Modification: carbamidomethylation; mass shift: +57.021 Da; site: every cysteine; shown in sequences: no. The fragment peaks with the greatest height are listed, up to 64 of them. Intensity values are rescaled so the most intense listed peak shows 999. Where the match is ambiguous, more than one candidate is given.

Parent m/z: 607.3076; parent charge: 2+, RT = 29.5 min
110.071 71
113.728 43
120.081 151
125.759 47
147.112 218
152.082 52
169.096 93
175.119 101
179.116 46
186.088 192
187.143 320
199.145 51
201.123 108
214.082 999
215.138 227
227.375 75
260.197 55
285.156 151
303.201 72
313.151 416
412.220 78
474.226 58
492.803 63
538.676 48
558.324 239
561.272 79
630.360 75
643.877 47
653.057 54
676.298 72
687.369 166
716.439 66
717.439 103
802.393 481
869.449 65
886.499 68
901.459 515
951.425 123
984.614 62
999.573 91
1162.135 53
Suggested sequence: (+27.99)-GGAVVDEGPTGVK [0.85]
Mods: formylation on the N-terminus; Molecular formula: C51H84N14O20; Theoretical neutral mass: 1212.5986 Da; Error: +1.7 ppm; Intensity explained: 59%; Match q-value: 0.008; From protein: Monocarboxylate transporter 4 (SLC16A3, O15427); Protein's organism: Homo sapiens; Residues whose order the peaks leave open: G1-A3, G8-T10, G11-V12
Fragment ions:
110.071 71 ?
113.728 43 ?
120.081 151 ?
125.759 47 ?
147.112 218 y1
152.082 52 ?
169.096 93 ?
175.119 101 ?
179.116 46 ?
186.088 192 a3
187.143 320 ?
199.145 51 VV internal
201.123 108 ?
214.082 999 b3
215.138 227 ?
227.375 75 ?
260.197 55 ?
285.156 151 a4
303.201 72 y3
313.151 416 b4
412.220 78 b5
474.226 58 ?
492.803 63 ?
538.676 48 ?
558.324 239 y6
561.272 79 ?
630.360 75 ?
643.877 47 ?
653.057 54 ?
676.298 72 ?
687.369 166 y7
716.439 66 ?
717.439 103 ?
802.393 481 y8
869.449 65 ?
886.499 68 ?
901.459 515 y9
951.425 123 ?
984.614 62 ?
999.573 91 ?
1162.135 53 ?

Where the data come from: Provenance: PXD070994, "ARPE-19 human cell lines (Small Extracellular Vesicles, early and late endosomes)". The sample under study is from Homo sapiens. Sample details: strain: ARPE-19; material: late endosomes; genotype: wild type. The proteins were cleaved with trypsin. Spectrometer: Q Exactive HF.